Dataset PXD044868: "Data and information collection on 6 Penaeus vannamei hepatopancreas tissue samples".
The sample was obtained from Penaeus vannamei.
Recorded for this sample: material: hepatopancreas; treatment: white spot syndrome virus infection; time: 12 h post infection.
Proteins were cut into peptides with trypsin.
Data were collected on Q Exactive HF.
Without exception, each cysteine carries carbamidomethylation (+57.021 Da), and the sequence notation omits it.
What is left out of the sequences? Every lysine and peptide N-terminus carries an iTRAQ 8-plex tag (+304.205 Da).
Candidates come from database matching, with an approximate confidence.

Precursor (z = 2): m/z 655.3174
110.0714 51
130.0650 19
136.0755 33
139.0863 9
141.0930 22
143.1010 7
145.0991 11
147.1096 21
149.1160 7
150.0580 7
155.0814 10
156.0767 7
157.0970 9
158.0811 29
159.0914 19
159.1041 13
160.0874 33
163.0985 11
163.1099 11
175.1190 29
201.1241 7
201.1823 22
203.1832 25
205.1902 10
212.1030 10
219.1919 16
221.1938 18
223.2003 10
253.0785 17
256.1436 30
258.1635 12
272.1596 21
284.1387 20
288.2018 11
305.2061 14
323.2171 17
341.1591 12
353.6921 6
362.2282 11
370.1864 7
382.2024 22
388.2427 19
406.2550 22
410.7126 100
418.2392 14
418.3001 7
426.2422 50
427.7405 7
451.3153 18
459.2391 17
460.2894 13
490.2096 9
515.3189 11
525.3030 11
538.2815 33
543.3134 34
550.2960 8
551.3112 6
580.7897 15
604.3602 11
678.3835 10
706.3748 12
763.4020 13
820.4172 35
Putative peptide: THYGGPWGM
Estimated confidence: almost certain
Modifications: only the fixed ones
Monoisotopic mass: 1308.6228 Da
Backbone bonds with an ion: 7 of 8
Protein match: lysozyme (C7M84_005192, Q20AT0)
Residues: 106-114
Neutral mass: 1308.620 Da
Cleavage: one end was not made by the enzyme
Residues whose order the peaks leave open: W7-G8
Ions assigned: b5 2+ at 410.71, immonium H at 110.07, b5 at 820.42, b2 at 543.31, immonium Y at 136.08, b1 at 406.26, b4 2+ at 382.20, immonium W at 159.09, b6 2+ at 459.24, b8 2+ at 580.79, b4 at 763.40, int. GPW at 341.16, b3 at 706.37, a2 at 515.32, b2-H2O at 525.30, int. GGP at 212.10, a3 at 678.38, y4 at 490.21, y1 at 150.06